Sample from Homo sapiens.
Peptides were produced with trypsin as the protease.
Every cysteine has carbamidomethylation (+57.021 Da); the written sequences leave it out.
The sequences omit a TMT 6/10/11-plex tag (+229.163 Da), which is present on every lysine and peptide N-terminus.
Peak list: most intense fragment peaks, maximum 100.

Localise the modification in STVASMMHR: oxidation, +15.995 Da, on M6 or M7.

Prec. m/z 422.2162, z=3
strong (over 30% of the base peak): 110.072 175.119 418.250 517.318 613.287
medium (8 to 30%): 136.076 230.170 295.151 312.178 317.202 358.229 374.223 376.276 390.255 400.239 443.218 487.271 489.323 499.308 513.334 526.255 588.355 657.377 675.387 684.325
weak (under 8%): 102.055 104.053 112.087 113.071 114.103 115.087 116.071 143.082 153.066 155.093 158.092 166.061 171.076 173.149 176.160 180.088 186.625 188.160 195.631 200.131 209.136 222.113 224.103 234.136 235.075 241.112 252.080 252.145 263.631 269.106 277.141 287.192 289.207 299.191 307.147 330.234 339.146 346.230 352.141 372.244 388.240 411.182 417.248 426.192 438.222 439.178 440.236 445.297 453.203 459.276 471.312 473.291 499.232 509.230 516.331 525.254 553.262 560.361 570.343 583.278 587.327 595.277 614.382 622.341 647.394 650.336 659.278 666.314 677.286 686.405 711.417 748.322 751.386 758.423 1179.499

The modification is located at M6, i.e. STVASM[Oxidation]MHR. ion(s): y3 2+ at 222.113 and y3 at 443.218 | fits: M6 | does not fit: M7.

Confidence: firm
Peak annotations: 175.119 (y1 +R); 312.178 (y2 +H); 443.218 (y3 +M); 222.113 (y3 2+); 677.286 (y5 +SM[Oxidation]); 339.146 (y5 2+); 748.322 (y6 +A); 317.202 (b1 +S); 418.250 (b2 +T); 517.318 (b3 +V); 588.355 (b4 +A); 675.387 (b5 +S); 158.092 (y1-NH3); 295.151 (y2-NH3); 426.192 (y3-NH3); 526.255 (y4-CH4SO); 613.287 (y5-CH4SO); 659.278 (y5-H2O); 307.147 (y5-CH4SO 2+); 684.325 (y6-CH4SO); 400.239 (b2-H2O); 499.308 (b3-H2O); 570.343 (b4-H2O); 657.377 (b5-H2O); 758.423 (b6-CH4SO); 289.207 (a1); 390.255 (a2); 489.323 (a3); 560.361 (a4); 647.394 (a5); 235.075 (int. SM[Oxidation]); 241.112 (int. MH-CO); 269.106 (int. MH); 104.053 (M immonium); 110.072 (H immonium); 112.087 (R-NH3 immonium); 230.170 (whole tag)